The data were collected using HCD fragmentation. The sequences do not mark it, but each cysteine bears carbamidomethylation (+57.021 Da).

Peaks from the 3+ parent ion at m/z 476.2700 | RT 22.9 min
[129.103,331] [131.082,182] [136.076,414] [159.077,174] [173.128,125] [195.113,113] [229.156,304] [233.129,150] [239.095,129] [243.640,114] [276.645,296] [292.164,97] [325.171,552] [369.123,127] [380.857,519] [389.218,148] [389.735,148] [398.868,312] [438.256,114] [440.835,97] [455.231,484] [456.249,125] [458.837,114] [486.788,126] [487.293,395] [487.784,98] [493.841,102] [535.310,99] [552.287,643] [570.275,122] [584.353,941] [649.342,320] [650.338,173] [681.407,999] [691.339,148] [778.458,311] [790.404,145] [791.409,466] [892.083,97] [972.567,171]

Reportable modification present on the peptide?
No, none to report.

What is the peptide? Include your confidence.
YPPPPPPPPPSRK
ID confidence: near certain, 99%

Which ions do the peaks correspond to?
681.407 = y6; 584.353 = y5; 552.287 = b5; 455.231 = b4; 136.076 = imm. Y; 487.293 = y4; 129.103 = y1-H2O; 649.342 = b6; 778.458 = y7; 972.567 = y9; 233.129 = a2; 389.735 = y7^2; 389.218 = internal PPPP; 486.788 = y9^2; 438.256 = y8^2; 195.113 = internal PP; 535.310 = y10^2; 292.164 = internal PPP

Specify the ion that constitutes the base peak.
m/z 681.407 corresponds to y6, i.e. the last 6 residues (PPPSRK), charge 1+.